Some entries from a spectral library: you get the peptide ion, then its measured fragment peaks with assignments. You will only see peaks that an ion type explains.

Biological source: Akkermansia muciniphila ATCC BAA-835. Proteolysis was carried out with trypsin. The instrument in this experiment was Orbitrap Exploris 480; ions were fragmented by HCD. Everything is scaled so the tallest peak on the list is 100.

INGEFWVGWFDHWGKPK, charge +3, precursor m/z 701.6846
110.071 28 imm. H
120.081 55 imm. F
129.102 56 y1-18
159.091 56 imm. W
211.107 24 b2-17
216.113 39 internal GW-28
228.134 46 b2
244.108 80 internal GW
244.165 85 y2
301.115 31 internal NGE
429.282 23 y4
629.312 66 y10^2
678.845 59 y11^2
752.419 41 y6
771.886 45 y12^2
772.387 52 y12^2 M+1
845.421 52 y13^2
867.449 21 y7
930.443 42 b15^2
938.452 44 y15^2
995.475 28 y16^2
995.978 42 y16^2 M+1
1257.616 100 y10
1356.682 39 y11
Confidence in the match: very likely

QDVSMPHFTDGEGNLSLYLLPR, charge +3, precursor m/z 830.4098
101.071 9 a1
110.071 10 imm. H
120.081 19 imm. F
136.076 17 imm. Y
175.119 9 y1
226.083 9 b2-18
235.119 9 internal PH
244.092 20 b2
255.146 8 y2-17
272.172 29 y2
343.161 11 b3
385.256 25 y3
389.170 9 b7-18^2
412.182 7 b4-18
413.167 12 b4-17
498.340 38 y4
543.219 9 b5-18
598.262 7 internal PHFTD
661.404 71 y5
749.305 13 b14-18^2
774.489 45 y6
806.336 10 b15-17^2
861.520 100 y7
965.000 14 y17^2
974.609 17 y8
1123.566 7 y20^2
1145.673 12 y10
1331.733 8 y12
1498.594 9 b14-17
1547.799 8 y14
Confidence in the match: near certain